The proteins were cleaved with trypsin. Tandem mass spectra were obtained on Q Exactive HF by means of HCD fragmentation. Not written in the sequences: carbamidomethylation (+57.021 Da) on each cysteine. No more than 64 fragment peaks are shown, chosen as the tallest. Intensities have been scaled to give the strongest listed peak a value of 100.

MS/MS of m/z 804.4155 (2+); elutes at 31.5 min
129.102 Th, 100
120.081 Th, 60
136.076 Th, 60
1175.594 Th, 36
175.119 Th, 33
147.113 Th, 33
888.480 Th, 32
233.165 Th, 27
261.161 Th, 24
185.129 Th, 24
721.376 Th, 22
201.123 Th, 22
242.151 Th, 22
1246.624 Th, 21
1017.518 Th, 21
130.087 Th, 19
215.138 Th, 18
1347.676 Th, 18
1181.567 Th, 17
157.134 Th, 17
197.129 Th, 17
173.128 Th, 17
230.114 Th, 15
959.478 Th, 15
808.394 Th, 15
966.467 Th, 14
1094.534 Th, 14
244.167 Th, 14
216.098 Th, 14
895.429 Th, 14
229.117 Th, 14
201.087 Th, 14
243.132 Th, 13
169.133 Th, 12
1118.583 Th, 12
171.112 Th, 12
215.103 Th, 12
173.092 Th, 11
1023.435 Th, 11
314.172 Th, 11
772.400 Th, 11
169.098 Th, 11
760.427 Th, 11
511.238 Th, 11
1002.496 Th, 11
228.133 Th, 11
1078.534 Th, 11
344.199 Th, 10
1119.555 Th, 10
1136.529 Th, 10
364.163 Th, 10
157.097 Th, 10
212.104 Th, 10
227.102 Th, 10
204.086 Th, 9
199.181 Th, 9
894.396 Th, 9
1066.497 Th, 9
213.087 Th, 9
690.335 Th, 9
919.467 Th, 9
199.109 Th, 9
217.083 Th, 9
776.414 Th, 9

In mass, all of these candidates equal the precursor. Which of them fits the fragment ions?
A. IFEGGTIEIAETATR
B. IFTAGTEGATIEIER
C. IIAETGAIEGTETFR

Candidate B, IFTAGTEGATIEIER. Matched b and y ions stand at 3 for A, 9 for B and 2 for C.

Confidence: secure, 99%
Identified fragments: imm(F) = 120.081, y1 = 175.119, internal TAG-H2O = 212.104, internal TAG = 230.114, a2 = 233.165, b2 = 261.161, b3-H2O = 344.199, y6 = 760.427, y8 = 888.480, y9 = 1017.518, y10 = 1118.583, y11 = 1175.594, y12 = 1246.624, y13 = 1347.676